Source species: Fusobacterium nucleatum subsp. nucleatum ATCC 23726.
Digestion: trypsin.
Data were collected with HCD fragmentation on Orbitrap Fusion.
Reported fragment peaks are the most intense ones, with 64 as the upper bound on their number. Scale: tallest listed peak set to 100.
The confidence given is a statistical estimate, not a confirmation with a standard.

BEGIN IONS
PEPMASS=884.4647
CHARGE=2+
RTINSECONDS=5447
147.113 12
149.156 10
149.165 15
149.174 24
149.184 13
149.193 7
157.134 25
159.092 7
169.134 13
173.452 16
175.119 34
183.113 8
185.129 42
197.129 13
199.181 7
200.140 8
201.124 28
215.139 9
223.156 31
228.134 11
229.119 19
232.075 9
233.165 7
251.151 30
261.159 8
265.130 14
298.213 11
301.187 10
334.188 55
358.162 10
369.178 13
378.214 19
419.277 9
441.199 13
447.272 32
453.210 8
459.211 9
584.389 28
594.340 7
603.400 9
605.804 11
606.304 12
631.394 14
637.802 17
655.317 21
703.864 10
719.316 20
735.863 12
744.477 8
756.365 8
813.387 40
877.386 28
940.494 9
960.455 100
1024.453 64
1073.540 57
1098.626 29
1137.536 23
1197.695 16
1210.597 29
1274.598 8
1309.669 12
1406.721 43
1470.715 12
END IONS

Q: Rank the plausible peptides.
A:
* AIIPVHIFGTPANM[+15.9949]DR, 99%

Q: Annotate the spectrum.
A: 175.119 [y1]; 719.316 [y6]; 877.386 [y8]; 1024.453 [y9]; 1137.536 [y10]; 1274.598 [y11]; 637.802 [y11++]; 1470.715 [y13]; 735.863 [y13++]; 185.129 [b2]; 298.213 [b3]; 631.394 [b6]; 744.477 [b7]; 655.317 [y6-CH4SO]; 756.365 [y7-CH4SO]; 813.387 [y8-CH4SO]; 960.455 [y9-CH4SO]; 1073.540 [y10-CH4SO]; 1210.597 [y11-CH4SO]; 605.804 [y11-CH4SO++]; 1309.669 [y12-CH4SO]; 1406.721 [y13-CH4SO]; 703.864 [y13-CH4SO++]; 157.134 [a2]; 603.400 [a6]; 334.188 [int(PVH)]; 447.272 [int(IPVH)]; 594.340 [int(PVHIF)]; 606.304 [y11-CH4SO++ 13C]

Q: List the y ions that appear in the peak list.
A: y1, y6, y8, y9, y10, y11 and y13.

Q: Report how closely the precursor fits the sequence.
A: Taking 884.4642 as the calculated m/z, the error equals +0.6 ppm.